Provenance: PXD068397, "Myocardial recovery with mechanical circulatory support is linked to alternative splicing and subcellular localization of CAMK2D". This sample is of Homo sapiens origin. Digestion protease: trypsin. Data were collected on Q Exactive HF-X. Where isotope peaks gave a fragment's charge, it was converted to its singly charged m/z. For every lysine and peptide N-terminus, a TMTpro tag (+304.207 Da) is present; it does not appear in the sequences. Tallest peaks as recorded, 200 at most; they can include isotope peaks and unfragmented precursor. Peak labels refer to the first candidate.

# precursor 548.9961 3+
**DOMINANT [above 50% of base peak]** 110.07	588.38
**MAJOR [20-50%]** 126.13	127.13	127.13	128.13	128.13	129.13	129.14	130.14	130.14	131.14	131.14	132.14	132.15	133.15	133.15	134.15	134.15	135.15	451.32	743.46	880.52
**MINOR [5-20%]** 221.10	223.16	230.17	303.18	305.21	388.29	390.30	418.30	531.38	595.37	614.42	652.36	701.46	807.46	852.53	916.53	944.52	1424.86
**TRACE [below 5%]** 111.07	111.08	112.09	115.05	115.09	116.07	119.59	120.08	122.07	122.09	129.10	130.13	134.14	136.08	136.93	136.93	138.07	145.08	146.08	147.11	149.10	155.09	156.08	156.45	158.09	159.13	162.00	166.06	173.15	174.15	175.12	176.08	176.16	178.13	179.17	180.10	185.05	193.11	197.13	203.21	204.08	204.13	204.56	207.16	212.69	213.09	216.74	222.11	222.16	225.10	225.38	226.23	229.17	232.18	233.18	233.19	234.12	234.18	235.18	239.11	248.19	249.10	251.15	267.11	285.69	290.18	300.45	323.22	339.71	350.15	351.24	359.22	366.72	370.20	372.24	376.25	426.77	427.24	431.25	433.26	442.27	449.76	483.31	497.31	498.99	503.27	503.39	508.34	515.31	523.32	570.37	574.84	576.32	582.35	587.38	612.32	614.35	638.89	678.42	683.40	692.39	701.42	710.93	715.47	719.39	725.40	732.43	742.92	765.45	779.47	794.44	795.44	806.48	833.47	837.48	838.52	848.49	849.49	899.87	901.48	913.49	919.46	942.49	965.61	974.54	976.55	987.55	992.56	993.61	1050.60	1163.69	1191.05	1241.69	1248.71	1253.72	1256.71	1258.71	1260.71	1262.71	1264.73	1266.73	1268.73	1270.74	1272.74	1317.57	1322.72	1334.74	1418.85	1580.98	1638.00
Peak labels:
- 110.07: imm H
- 588.38: y2
- 131.14: tag reporter
- 130.14: tag reporter
- 135.15: tag reporter
- 131.14: tag reporter
- 132.14: tag reporter
- 128.13: tag reporter
- 130.14: tag reporter
- 127.13: tag reporter
- 134.15: tag reporter
- 129.14: tag reporter
- 132.15: tag reporter
- 129.13: tag reporter
- 127.13: tag reporter
- 128.13: tag reporter
- 133.15: tag reporter
- 451.32: y1
- 133.15: tag reporter
- 126.13: tag reporter
- 134.15: tag reporter
- 743.46: b4-CH4SO
- 880.52: b5-CH4SO
- 418.30: b1
- 531.38: b2
- 807.46: b4
- 916.53: a5
- 305.21: cleaved tag
- 614.42: b3-CH4SO
- 390.30: a1
- 944.52: b5
- 701.46: y3
- 223.16: int(HI-CO)
- 678.42: b3
- 251.15: int(HI)
- 111.08: imm H iso1
- 267.11: int(EH)
- 351.24: y3++
- 570.37: y2-H2O
- 779.47: a4
- 993.61: b6-CH4SO
- 249.10: int(EH-H2O)
- 838.52: y4
- 503.39: a2
- 582.35: y7-CH4SO++
- 239.11: int(EH-CO)
- 1050.60: y6-CH4SO
- 134.14: tag reporter
- 614.35: y7++
- 1163.69: y7-CH4SO
- 130.13: tag reporter
Putative peptide: ILM(+15.99)EHIHK - 0.99
Modified residues: oxidation on M3
Elemental formula: C62[13C]14H127N15[15N]4O18S
Calculated monoisotopic mass: 1643.9678 Da
Cleavages seen: 7 of 7
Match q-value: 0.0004
From protein: Large ribosomal subunit protein eL19 (RPL19, P84098)
Species: Homo sapiens
Observed mass: 1643.966 Da
Order not shown by the fragments: none